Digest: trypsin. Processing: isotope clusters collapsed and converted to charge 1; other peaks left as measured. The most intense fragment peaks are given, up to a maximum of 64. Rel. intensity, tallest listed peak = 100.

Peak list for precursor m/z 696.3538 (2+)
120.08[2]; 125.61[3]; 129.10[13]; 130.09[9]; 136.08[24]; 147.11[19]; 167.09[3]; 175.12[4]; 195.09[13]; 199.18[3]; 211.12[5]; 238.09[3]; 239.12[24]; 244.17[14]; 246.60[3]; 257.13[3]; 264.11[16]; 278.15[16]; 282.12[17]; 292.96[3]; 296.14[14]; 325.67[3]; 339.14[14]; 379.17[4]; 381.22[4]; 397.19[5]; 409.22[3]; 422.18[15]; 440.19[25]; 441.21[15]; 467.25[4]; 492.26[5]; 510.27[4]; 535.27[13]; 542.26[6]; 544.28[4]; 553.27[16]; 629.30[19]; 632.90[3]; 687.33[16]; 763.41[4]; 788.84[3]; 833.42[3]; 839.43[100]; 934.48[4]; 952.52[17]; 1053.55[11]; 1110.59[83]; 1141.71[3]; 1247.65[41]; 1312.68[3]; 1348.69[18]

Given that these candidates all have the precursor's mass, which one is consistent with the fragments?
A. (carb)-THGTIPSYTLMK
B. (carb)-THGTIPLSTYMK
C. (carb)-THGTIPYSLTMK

B fits best.

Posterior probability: 90%
Fragment annotation: {"y1-H2O": 129.10, "y1-NH3": 130.09, "Y immonium": 136.08, "y1": 147.11, "internal-HG-CO": 167.09, "internal-HG": 195.09, "b2-H2O": 264.11, "y2": 278.15, "b2": 282.12, "internal-HGT": 296.14, "b6^2": 325.67, "b3": 339.14, "b4-H2O": 422.18, "b4": 440.19, "y3": 441.21, "b9-H2O^2": 467.25, "b5-H2O": 535.27, "y4": 542.26, "b5": 553.27, "y5": 629.30, "b7": 763.41, "y7": 839.43, "y8": 952.52, "y10": 1110.59, "y11": 1247.65}